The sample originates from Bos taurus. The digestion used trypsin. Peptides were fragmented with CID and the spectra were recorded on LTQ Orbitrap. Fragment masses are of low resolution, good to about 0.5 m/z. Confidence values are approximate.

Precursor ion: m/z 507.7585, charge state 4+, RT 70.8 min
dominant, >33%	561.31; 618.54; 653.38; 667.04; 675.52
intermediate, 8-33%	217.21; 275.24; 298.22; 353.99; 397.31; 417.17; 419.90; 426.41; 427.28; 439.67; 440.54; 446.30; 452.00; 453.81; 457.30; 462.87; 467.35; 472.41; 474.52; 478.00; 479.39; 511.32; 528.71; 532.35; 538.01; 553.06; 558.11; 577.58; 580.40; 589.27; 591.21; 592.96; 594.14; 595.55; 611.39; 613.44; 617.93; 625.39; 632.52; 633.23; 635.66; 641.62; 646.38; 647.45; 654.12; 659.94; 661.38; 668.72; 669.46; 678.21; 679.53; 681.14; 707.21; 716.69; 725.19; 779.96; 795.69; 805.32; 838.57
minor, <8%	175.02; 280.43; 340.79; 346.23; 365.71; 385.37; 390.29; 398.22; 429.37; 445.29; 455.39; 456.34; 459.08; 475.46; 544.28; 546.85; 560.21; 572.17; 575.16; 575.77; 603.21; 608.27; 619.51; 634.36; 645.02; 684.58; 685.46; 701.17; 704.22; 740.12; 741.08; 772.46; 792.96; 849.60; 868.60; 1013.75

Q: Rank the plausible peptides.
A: HHAAYVNNLNVAEEKYR
Confidence: 0.99
Other contenders: none close

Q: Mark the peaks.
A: y4 = 595.55, y6 = 795.69, y9++ = 561.31, y10++ = 618.54, y11++ = 675.52, y12++ = 725.19, b2 = 275.24, b3 = 346.23, b4 = 417.17, b5 = 580.40, b6 = 679.53, b7++ = 397.31, b6-H2O = 661.38

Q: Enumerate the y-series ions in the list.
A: y4, y6, y9, y10, y11 and y12.

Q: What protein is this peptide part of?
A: Superoxide dismutase [Mn], mitochondrial (SOD2, P41976), residues 54 to 70.

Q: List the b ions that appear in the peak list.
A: b2, b3, b4, b5, b6 and b7.